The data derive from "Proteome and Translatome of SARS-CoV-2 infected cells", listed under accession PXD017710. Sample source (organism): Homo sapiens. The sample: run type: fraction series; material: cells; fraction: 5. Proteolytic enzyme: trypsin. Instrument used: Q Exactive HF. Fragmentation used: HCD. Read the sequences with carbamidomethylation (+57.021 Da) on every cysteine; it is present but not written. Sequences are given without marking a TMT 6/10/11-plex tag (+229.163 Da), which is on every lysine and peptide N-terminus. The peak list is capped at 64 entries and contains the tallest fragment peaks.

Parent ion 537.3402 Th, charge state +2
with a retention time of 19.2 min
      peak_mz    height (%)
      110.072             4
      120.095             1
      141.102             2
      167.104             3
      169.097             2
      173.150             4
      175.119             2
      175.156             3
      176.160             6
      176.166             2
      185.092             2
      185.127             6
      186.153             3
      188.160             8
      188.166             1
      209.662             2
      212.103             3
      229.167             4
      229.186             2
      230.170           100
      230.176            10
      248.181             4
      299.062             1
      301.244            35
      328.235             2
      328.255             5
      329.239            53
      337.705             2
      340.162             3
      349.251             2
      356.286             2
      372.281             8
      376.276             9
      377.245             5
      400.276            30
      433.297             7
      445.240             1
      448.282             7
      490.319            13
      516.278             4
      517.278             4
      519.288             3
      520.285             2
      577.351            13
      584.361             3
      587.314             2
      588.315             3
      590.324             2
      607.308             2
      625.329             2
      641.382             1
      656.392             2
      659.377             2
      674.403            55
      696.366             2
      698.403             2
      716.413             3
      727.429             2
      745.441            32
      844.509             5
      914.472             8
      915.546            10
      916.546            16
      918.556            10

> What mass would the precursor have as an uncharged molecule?
Applying (m/z − 1.00728) × 2 yields 1072.666 Da.

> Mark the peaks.
376.276: y(1), 433.297: y(2), 490.319: y(3), 577.351: y(4), 674.403: y(5), 337.705: y(5)++, 745.441: y(6), 329.239: b(1), 400.276: b(2), 584.361: b(4), 641.382: b(5), 698.403: b(6), 656.392: y(5)-H2O, 727.429: y(6)-H2O, 301.244: a(1), 372.281: a(2), 141.102: int AP-CO, 169.097: int AP, 185.092: int PS, 230.170: whole tag

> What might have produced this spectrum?
VAPSGGK
How sure: firm, 99%

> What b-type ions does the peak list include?
b1, b2, b4, b5 and b6.